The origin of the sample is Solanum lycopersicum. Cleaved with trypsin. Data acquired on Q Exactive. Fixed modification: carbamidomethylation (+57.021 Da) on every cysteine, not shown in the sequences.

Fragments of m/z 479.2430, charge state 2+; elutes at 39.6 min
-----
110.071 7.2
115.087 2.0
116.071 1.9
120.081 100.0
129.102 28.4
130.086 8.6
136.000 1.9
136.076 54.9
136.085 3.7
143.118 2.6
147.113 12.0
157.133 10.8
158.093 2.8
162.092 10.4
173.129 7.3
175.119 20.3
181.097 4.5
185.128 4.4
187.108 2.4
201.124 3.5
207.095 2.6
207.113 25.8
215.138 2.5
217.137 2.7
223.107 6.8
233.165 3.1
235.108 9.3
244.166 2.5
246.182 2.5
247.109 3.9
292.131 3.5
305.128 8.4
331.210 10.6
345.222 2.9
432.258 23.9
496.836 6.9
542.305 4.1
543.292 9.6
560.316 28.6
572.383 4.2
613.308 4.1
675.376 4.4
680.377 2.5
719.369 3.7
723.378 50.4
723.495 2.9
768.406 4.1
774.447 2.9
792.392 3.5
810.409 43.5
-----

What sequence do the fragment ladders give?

The 2+ precursor ion, m/z 479.2430, has neutral mass 956.471 Da.

y ions in order from the C-terminus, measured from water plus a proton (19.018):
y1 175.119: +156.101 = R
y? 331.210: +156.091 = possibly R, or G + V
y? 432.258: +101.048 = T
y? 560.316: +128.058 = Q
y? 723.378: +163.062 = Y
y? 810.409: +87.031 = S
Intact peptide (MH+) less the final y ion: 147.07 = F

Partial sequence: FSYQT[156.091 Da]R.

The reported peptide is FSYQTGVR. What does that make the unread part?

- GV: calculated 156.090, observed 156.091
Calculated mass 956.472 Da; observed 956.471 Da.

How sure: firm, 99%
Matched peaks: 120.081 F immonium | 136.076 Y immonium | 158.093 y1-NH3 | 175.119 y1 | 207.113 a2 | 235.108 b2 | 292.131 int. YQ | 331.210 y3 | 432.258 y4 | 542.305 y5-H2O | 543.292 y5-NH3 | 560.316 y5 | 723.378 y6 | 792.392 y7-H2O | 810.409 y7